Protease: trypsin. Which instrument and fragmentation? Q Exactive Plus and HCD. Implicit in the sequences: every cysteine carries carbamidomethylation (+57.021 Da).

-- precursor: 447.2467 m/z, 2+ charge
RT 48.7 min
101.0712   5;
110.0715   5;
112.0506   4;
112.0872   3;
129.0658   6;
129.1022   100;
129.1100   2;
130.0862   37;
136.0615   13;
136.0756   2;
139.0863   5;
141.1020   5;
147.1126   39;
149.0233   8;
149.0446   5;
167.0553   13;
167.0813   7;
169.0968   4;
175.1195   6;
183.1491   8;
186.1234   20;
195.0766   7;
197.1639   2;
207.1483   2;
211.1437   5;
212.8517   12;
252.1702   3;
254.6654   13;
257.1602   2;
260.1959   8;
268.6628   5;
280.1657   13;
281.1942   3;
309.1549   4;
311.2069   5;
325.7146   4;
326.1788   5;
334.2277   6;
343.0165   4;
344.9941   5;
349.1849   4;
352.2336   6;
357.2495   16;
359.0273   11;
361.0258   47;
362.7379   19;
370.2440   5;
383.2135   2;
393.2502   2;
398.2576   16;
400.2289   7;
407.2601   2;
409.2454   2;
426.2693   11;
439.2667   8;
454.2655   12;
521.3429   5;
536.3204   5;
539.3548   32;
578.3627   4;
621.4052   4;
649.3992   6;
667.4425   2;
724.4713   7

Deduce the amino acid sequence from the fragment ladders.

The precursor at m/z 447.2467 with charge 2+ has a neutral mass of 892.479 Da.

y series read C-terminus first; origin at water plus a proton (19.018):
y1 147.1126: +128.0948 = K
y2 260.1959: +113.0833 = L/I
y3 357.2495: +97.0536 = P
End of the y ladder to MH+: 536.24 = a gap (residues unknown)

The b series goes from the N-terminus, and its starting value is a proton (1.007):
b 129.0658: +128.0585 = a mass that would fit Q, or A + G
b 257.1602: +128.0944 = K
b 370.2440: +113.0838 = L/I

Given the precursor mass, the b ion at 370.2440 and the y ion at 357.2495 break bonds that are 167.00 apart: S(+79.97)

Putting the steps together: {128.0585}KLS(ph)PLK. This is not a full sequence. Mass does not tell L from I, so L stands for either.

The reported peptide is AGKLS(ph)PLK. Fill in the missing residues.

The gap of 128.0585 is AG, calculated 128.059.
Its calculated mass is 892.478 Da, and the precursor gives 892.479.

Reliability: 99%
Assignments: 129.1022 y1-H2O+ | 147.1126 y1+ | 130.0862 y1-NH3+ | 539.3548 y5-H3PO4+ | 362.7379 y7-H3PO4++ | 398.2576 parent-H3PO4++ | 357.2495 y3+ | 426.2693 y4-H3PO4+ | 260.1959 y2+ | 439.2667 b5-H3PO4+ | 724.4713 y7-H3PO4+ | 334.2277 y6-H3PO4++ | 129.0658 b2+ | 352.2336 b4-H2O+ | 649.3992 b7-H3PO4+ | 268.6628 b6-H3PO4++ | 101.0712 a2+ | 370.2440 b4+ | 536.3204 b6-H3PO4+ | 257.1602 b3+ | 667.4425 y6-H3PO4+ | 383.2135 y6++